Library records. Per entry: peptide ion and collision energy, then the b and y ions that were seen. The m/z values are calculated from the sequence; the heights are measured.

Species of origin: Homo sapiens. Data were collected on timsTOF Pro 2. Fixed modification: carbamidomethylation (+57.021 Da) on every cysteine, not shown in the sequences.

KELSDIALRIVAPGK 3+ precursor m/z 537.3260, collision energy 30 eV
258.145 22 b2+
301.187 47 y3+
371.229 24 b3+
372.224 40 y4+
471.293 13 y5+
513.801 26 b9++
519.345 43 y10++
570.343 29 b10++
573.288 37 b5+
576.859 32 y11++
619.877 35 b11++
620.375 100 y12++
655.396 41 b12++
676.917 66 y13++
686.372 21 b6+
732.433 22 b14++
740.478 19 y7+
741.438 61 y14++
757.409 20 b7+
853.562 22 y8+
870.493 9 b8+
924.599 26 y9+
1037.683 3 y10+
1139.678 24 b10+
1152.710 23 y11+
1239.742 13 y12+

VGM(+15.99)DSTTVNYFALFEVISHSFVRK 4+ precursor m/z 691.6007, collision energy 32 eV
275.179 98 y4++
549.351 51 y4+
601.338 60 y10++
674.872 62 y11++
708.287 78 b7+
731.414 98 y12++
766.933 60 y13++
773.442 55 y6+
807.355 52 b8+
840.467 100 y14++
860.474 40 y7+
921.999 55 y15++
973.558 56 y8+
979.020 72 y16++
1072.626 54 y9+
1084.462 48 b10+
1129.602 87 y19++
1201.669 65 y10+
1302.567 68 b12+

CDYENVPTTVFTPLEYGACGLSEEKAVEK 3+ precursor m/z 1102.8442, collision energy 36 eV
439.128 100 b3+
568.171 79 b4+
682.214 74 b5+
770.869 60 y14++
781.282 15 b6+
878.335 16 b7+
1064.517 54 y19++
1179.499 30 b10+
1215.099 60 y22++
1263.625 98 y23++

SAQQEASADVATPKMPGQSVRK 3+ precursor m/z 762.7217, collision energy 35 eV
544.236 62 b5+
615.273 39 b6+
758.359 100 b15++
771.447 35 y7+
792.930 44 y15++
871.965 95 y17++
936.486 52 y18++
1000.515 61 y19++
1064.544 54 y20++
1127.635 36 y10+

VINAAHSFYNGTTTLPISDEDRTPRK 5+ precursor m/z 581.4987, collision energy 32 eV
329.211 88 y5++
398.240 77 b4+
400.267 65 y3+
451.246 65 y7++
501.314 36 y4+
552.276 82 y9++
606.336 40 b6+
608.818 62 y10++
657.344 70 y11++
657.415 29 y5+
693.368 88 b7+
713.886 60 y12++
764.410 100 y13++
814.934 66 y14++
840.436 24 b8+
865.458 62 y15++
1003.500 43 b9+
1117.542 31 b10+
1174.564 7 b11+

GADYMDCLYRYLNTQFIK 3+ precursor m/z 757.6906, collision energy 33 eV
407.156 68 b4+
432.253 100 y7++
538.197 72 b5+
673.367 73 y10++
729.909 70 y11++
761.329 62 b12++
813.254 16 b7+
863.499 96 y7+
867.438 100 y13++
1014.490 41 y15++
1072.003 69 y16++